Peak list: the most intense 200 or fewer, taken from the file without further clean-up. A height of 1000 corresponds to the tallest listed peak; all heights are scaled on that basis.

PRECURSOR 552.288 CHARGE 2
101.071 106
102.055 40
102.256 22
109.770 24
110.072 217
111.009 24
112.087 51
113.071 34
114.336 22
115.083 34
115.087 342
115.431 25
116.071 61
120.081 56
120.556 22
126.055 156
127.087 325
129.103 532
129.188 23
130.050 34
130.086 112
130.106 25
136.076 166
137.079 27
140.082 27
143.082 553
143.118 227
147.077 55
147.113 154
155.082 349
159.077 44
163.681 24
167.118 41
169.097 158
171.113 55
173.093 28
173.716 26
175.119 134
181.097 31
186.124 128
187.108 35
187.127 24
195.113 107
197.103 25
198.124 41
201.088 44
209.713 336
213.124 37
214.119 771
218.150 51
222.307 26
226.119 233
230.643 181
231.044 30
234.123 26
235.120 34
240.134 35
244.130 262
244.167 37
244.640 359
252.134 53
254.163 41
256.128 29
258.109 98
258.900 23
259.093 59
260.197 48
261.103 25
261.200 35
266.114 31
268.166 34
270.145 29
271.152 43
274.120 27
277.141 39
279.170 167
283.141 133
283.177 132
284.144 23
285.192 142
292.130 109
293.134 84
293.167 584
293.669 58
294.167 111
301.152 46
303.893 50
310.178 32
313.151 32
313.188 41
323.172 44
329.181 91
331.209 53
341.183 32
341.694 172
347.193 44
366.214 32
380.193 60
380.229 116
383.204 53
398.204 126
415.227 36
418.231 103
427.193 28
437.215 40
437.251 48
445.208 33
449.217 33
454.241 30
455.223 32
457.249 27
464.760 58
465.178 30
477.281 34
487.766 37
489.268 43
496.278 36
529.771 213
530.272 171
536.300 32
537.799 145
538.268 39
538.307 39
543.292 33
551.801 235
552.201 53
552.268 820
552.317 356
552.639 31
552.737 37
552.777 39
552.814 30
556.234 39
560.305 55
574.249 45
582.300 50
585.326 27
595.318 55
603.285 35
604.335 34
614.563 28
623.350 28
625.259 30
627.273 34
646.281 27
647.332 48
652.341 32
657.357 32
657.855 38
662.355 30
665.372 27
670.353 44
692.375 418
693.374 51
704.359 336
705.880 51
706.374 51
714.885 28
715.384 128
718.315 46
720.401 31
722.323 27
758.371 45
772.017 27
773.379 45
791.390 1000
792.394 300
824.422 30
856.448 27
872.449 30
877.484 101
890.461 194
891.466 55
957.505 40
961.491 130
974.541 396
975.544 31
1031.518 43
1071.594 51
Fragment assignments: 102.055 Imm-E, 115.087 a2, 129.103 y1-18, 130.086 y1-17, 143.082 b2, 147.113 y1, 186.124 a3, 187.127 a3 iso1, 214.119 b3, 218.150 y2, 226.119 int VSG-18, 244.130 int VSG, 285.192 a4, 301.152 int SAAA, 313.188 b4, 329.181 y3-18, 347.193 y3, 418.231 y4, 489.268 y5, 560.305 y6, 647.332 y7, 704.359 y8, 773.379 y9-18, 791.390 y9, 792.394 y9 iso1, 872.449 y10-18, 890.461 y10, 891.466 y10 iso1, 961.491 y11
Ranked matches: {"AAAVSGSAAAEAK": "99%"}
Formula: C45H78N14O18 | Calculated monoisotopic mass: 1102.5619 Da | Matched intensity: 33% | Cleavages seen: 11 of 12 | Stretches of unproven order: none

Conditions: The sample analysed here came from Homo sapiens. Sample details: material: stimulated saliva; extract: LysC and trypsin digest; method: nano-LC C18 reversed phase, Q Exactive HF, top12 DDA HCD. Fragmentation = HCD.